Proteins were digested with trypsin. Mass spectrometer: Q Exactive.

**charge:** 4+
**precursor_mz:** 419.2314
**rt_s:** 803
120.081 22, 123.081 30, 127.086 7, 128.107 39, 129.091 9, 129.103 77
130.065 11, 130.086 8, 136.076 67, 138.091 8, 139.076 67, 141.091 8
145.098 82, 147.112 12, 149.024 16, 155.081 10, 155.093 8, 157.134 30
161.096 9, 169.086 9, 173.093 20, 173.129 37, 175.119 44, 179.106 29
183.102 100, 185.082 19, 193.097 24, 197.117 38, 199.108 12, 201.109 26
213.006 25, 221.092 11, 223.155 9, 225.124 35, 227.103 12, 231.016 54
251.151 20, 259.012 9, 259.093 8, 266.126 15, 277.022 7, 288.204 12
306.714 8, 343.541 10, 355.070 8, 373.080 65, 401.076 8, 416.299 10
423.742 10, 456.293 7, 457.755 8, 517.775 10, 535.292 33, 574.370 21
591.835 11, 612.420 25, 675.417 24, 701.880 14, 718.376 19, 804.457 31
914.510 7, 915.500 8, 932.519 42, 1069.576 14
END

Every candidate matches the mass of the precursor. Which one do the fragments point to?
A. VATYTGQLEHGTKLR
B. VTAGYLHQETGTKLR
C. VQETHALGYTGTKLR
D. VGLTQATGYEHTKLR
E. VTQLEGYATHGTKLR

B; VTAGYLHQETGTKLR. Matched b and y ion counts: 5 for A, 11 for B, 5 for C, 3 for D and 4 for E.

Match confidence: very high, 99%
Ion assignments:
- 136.076: Y immonium
- 173.129: a2+
- 175.119: y1+
- 288.204: y2+
- 416.299: y3+
- 457.755: y8-H2O++
- 535.292: y9++
- 574.370: y5+
- 591.835: y10++
- 675.417: y6+
- 701.880: y12++
- 804.457: y7+
- 914.510: y8-H2O+
- 915.500: y8-NH3+
- 932.519: y8+
- 1069.576: y9+